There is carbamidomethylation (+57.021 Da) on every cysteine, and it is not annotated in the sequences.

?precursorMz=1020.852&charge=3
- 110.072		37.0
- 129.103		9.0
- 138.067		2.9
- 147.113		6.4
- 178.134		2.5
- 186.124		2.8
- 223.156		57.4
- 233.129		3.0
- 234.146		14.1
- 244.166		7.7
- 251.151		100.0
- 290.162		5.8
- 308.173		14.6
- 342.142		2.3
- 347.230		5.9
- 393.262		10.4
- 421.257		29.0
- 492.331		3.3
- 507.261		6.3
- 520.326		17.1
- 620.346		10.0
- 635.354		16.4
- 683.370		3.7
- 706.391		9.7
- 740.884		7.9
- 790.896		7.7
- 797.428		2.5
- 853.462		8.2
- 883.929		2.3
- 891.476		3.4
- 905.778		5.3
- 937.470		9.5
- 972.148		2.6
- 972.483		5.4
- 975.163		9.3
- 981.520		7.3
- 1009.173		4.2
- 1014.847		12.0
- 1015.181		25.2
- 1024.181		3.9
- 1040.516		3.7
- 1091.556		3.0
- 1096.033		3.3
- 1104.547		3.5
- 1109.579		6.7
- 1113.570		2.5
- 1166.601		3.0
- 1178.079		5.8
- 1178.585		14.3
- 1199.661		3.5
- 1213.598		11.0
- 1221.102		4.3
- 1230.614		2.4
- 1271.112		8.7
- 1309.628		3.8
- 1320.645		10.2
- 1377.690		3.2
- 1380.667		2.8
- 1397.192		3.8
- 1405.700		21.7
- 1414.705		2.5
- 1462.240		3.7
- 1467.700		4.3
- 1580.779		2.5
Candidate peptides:
1) HLGIVDAFQQGKADLSAMSAERDLCLSK, probability 99%
Formula: C130H214N38O43S2
Calculated monoisotopic mass: 3059.5168 Da
Protein match: Serpin B9 (SERPINB9, P50453)
Protein positions: 286-313
Residues the ladder does not order: A20-E21, R22-D23
What each peak is:
- 110.072: immonium H
- 129.103: y1-18
- 147.113: y1
- 186.124: internal GK
- 223.156: a2
- 234.146: y2
- 251.151: b2
- 290.162: b3-18
- 308.173: b3
- 347.230: y3
- 393.262: a4
- 421.257: b4
- 492.331: a5
- 507.261: y4
- 520.326: b5
- 620.346: y5
- 635.354: b6
- 683.370: b13(2+)
- 706.391: b7
- 740.884: b14(2+)
- 790.896: y14(2+)
- 797.428: b15(2+)
- 853.462: b8
- 883.929: y16(2+)
- 891.476: y7
- 937.470: y26(3+)
- 975.163: y27(3+)
- 981.520: b9
- 1014.847: precursor-18(3+)
- 1015.181: precursor-17(3+)
- 1040.516: y19(2+)
- 1091.556: y9
- 1096.033: y20-17(2+)
- 1104.547: y20(2+)
- 1109.579: b10
- 1166.601: b11
- 1178.079: y21(2+)
- 1178.585: y10
- 1213.598: y22(2+)
- 1221.102: b23(2+)
- 1271.112: y23(2+)
- 1309.628: y11
- 1320.645: y24(2+)
- 1380.667: y12
- 1397.192: y26-17(2+)
- 1405.700: y26(2+)
- 1462.240: y27(2+)
- 1467.700: y13
- 1580.779: y14

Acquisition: Origin (species): Homo sapiens. Recorded for this sample: clinical group: histologically normal; time: fetal; material: ovary; extract: basic reversed-phase peptide fractionation; method: basic reversed-phase fractionation, LTQ Orbitrap Velos; fraction: 13. The protease here was trypsin. Tandem mass spectra were obtained by HCD.